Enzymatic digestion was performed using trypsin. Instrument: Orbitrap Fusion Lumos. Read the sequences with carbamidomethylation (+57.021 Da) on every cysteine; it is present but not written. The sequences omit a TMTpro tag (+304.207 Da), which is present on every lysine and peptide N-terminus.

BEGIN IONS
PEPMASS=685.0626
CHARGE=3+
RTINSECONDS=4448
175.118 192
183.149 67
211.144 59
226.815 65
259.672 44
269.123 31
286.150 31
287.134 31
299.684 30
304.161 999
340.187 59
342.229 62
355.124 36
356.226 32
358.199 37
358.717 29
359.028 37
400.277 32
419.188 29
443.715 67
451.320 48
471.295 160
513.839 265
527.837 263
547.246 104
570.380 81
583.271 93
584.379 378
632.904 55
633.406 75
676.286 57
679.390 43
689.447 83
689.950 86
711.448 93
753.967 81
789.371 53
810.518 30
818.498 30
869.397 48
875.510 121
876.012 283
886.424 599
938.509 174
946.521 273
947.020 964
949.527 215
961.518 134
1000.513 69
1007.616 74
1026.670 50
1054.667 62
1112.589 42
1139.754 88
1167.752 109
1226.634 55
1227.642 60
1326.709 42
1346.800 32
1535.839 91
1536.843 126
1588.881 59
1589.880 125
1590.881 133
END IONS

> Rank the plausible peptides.
1) GRPIVNLLPLEQDER (confidence 99%)

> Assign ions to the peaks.
175.118: y1, 183.149: internal PI-CO, 211.144: internal PI, 259.672: b2++, 286.150: y2-H2O, 287.134: y2-NH3, 299.684: b3-NH3++, 304.161: y2, 340.187: internal PLE, 356.226: b4-NH3++, 419.188: y3, 443.715: y7++, 471.295: b6++, 527.837: b7++, 547.246: y4, 583.271: internal PLEQD, 584.379: b8++, 632.904: b9++, 633.406: b9++ M+1, 676.286: y5, 679.390: p-NH3+++, 689.447: b10++, 689.950: b10++ M+1, 711.448: b4-NH3, 753.967: b11++, 789.371: y6, 810.518: b5-NH3, 869.397: y7-NH3, 875.510: b13++, 886.424: y7, 1026.670: a7, 1054.667: b7, 1112.589: y9, 1139.754: a8, 1167.752: b8, 1226.634: y10, 1227.642: y10 M+1, 1535.839: y13, 1536.843: y13 M+1

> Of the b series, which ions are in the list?
b2, b6, b7, b8, b9, b10, b11 and b13.

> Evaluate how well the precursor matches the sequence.
The m/z calculates to 685.0624, so the error is +0.4 ppm.

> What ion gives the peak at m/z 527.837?
The m/z 527.837 peak is b7++, meaning the first 7 residues (GRPIVNL), charge 2+.